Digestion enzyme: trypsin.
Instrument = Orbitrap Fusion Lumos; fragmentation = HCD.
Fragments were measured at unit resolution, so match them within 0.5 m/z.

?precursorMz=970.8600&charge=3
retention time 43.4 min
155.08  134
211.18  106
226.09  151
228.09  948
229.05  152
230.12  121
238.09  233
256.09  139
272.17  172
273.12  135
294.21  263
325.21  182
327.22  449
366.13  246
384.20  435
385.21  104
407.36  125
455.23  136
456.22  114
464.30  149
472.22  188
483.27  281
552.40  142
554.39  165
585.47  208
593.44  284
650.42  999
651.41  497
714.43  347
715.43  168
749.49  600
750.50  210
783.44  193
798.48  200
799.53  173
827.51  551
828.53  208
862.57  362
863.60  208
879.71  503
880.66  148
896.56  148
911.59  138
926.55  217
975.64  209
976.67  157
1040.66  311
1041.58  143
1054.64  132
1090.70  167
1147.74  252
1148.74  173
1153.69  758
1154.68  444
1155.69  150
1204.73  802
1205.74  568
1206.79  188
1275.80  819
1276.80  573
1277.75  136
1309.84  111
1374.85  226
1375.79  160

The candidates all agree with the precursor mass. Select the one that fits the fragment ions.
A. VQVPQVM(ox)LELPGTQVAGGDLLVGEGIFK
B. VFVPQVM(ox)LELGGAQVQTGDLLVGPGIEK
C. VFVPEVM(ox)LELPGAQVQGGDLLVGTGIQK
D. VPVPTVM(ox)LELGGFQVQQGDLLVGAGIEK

Selected: A, VQVPQVM(ox)LELPGTQVAGGDLLVGEGIFK.

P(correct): 99%
Fragment matches: b2-NH3 = 211.18; b2 = 228.09; y2 = 294.21; b3 = 327.22; y3 = 407.36; y4 = 464.30; b5 = 552.40; y5 = 593.44; y6 = 650.42; y7 = 749.49; y7 isotope = 750.50; b7 = 798.48; y8 = 862.57; y8 isotope = 863.60; y18²⁺ = 879.71; b8 = 911.59; y9 = 975.64; y9 isotope = 976.67; b9 = 1040.66; b9 isotope = 1041.58; y10 = 1090.70; y11 = 1147.74; y11 isotope = 1148.74; b10 = 1153.69; b10 isotope = 1154.68; y12 = 1204.73; y12 isotope = 1205.74; y13 = 1275.80; y13 isotope = 1276.80; y14 = 1374.85; y14 isotope = 1375.79